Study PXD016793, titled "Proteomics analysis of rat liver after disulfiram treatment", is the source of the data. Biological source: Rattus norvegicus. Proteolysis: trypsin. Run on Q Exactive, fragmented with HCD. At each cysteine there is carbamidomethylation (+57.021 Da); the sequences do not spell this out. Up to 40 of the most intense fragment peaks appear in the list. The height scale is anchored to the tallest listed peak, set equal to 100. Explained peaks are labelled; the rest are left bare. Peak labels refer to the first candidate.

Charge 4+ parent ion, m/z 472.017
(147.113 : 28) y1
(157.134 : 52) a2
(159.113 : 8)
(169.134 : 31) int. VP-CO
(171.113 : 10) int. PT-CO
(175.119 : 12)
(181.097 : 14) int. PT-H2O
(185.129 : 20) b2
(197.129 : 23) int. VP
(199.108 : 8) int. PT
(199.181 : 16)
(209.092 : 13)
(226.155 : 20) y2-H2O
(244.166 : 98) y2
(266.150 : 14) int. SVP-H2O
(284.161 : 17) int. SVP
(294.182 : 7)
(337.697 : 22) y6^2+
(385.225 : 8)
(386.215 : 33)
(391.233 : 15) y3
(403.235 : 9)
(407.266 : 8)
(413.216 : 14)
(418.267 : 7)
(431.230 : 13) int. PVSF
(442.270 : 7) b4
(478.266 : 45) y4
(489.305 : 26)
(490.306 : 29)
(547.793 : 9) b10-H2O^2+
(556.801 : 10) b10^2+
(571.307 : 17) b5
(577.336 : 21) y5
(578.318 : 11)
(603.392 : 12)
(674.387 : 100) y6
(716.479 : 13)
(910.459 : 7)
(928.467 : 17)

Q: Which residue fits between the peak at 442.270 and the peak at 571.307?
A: The separation is 129.037, consistent with glutamate (E) at residue mass 129.043.

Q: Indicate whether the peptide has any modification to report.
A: No modifications to list.

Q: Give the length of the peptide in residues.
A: Peptide length = 17 residues.

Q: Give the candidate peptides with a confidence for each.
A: ALKEEKPTQSVPVSFPK (99%)

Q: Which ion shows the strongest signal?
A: The annotation at m/z 674.387 is y6, which stands for the last 6 residues (PVSFPK), charge 1+.

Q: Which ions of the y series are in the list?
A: y1, y2, y3, y4, y5 and y6.

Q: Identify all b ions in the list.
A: b2, b4, b5 and b10.

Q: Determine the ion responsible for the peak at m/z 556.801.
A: m/z 556.801 = b10^2+; the first 10 residues (ALKEEKPTQS), charge 2+.